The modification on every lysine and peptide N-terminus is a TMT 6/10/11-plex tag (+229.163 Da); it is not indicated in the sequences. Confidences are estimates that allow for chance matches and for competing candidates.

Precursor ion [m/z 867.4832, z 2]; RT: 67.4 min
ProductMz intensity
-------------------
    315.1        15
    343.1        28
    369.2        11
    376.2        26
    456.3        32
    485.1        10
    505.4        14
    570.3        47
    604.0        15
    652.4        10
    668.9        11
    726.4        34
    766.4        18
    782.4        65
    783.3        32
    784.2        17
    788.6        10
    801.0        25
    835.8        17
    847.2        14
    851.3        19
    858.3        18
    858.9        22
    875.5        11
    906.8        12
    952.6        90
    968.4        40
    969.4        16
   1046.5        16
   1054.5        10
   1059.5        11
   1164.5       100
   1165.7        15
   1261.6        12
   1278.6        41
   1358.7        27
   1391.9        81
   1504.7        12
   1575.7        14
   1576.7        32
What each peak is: 376.2 y1+ | 505.4 y2+ | 652.4 y3+ | 766.4 y4+ | 952.6 y5+ | 1164.5 y7+ | 1278.6 y8+ | 1391.9 y9+ | 343.1 b1+ | 456.3 b2+ | 570.3 b3+ | 782.4 b5+ | 968.4 b6+ | 1358.7 b9+ | 1261.6 y8-NH3+ | 315.1 a1+ | 858.3 precursor-H2O++ | 783.3 b5+ M+1 | 969.4 b6+ M+1 | 1165.7 y7+ M+1
What it could be:
* IINPDWNFEK, 0.99
PTMs: only the fixed ones | Error: -2.0 ppm | Explained intensity: 69% | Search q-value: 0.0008 | From protein: Vesicle-fusing ATPase (NSF, P46459) | Residues: 208-217 | Taxon: Homo sapiens | Stretches of unproven order: P4-D5

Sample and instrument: The sample was sourced from Homo sapiens. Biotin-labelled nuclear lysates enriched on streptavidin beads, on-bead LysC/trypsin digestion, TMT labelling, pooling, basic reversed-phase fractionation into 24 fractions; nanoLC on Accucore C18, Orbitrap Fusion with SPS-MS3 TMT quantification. Sample conditions: material: nuclear lysate; extract: streptavidin enrichment of biotin-tagged chromatin proteins. Digestion enzyme: trypsin. Spectra from LTQ Orbitrap, fragmentation method CID. Low-resolution MS/MS; allow 0.5 m/z on fragment masses.